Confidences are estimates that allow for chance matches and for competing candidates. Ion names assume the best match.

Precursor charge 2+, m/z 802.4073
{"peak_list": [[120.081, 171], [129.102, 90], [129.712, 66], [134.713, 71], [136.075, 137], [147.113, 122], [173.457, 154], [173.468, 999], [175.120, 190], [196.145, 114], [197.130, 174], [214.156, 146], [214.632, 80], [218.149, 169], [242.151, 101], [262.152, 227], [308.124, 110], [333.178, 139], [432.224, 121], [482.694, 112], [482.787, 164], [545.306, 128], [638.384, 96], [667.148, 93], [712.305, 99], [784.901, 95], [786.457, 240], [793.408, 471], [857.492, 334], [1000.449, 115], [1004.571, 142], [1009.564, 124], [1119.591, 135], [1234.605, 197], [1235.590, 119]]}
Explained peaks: 793.408 -> precursor-H2O^2, 857.492 -> y(7), 786.457 -> y(6), 1234.605 -> y(10), 175.120 -> y(1), 120.081 -> immonium F, 214.156 -> a(2), 1004.571 -> y(8), 1119.591 -> y(9), 545.306 -> y(4), 432.224 -> y(3), 242.151 -> b(2)
Call: QLQDDFAQLLQER
Conf.: confident
Other possibilities: nothing close
Modifications: none | Calculated mass: 1602.8002 Da | Precursor mass error: -0.1 ppm | Bond coverage: 9 of 12 | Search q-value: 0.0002 | From protein: Leucine zipper putative tumor suppressor 2 (LZTS2, Q9BRK4) | Taxon: Homo sapiens

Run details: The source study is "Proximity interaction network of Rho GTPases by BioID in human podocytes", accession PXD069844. Sample from Homo sapiens. Sample details: material: immortalized podocytes, streptavidin pulldown; treatment: BioID bait Rac1; genotype: wild type. The proteins had been digested by trypsin. Analysis was carried out on Orbitrap Fusion.